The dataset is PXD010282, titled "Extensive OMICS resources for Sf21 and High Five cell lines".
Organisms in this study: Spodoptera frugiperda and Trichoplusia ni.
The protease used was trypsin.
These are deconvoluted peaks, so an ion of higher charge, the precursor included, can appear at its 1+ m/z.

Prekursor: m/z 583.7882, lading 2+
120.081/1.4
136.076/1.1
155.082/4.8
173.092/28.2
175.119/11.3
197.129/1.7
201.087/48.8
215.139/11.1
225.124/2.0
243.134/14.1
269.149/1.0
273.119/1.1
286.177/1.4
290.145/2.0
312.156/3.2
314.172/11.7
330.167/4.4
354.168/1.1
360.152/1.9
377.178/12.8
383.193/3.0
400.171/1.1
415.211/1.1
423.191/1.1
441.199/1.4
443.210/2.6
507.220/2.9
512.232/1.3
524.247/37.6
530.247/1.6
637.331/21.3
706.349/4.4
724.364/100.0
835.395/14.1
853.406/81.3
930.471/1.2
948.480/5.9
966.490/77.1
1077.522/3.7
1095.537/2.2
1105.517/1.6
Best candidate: AELESLFSDR [confident, 99%]
PTMs: none
Cleavages seen: 9 of 9
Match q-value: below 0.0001
Neutral mass: 1165.562 Da
What each peak is: 724.364 is y_6, 853.406 is y_7, 966.490 is y_8, 201.087 is b_2, 524.247 is y_4, 173.092 is a_2, 637.331 is y_5, 243.134 is internal EL, 835.395 is y_7-H2O, 377.178 is y_3, 314.172 is b_3, 175.119 is y_1, 215.139 is internal EL-CO, 948.480 is y_8-H2O, 330.167 is internal LES, 706.349 is y_6-H2O, 1077.522 is y_9-H2O, 312.156 is internal LES-H2O, 507.220 is y_4-NH3, 443.210 is b_4, 1095.537 is y_9, 290.145 is y_2, 225.124 is internal EL-H2O, 360.152 is y_3-NH3, 530.247 is b_5, 286.177 is a_3, 120.081 is immonium F, 512.232 is b_5-H2O, 273.119 is y_2-NH3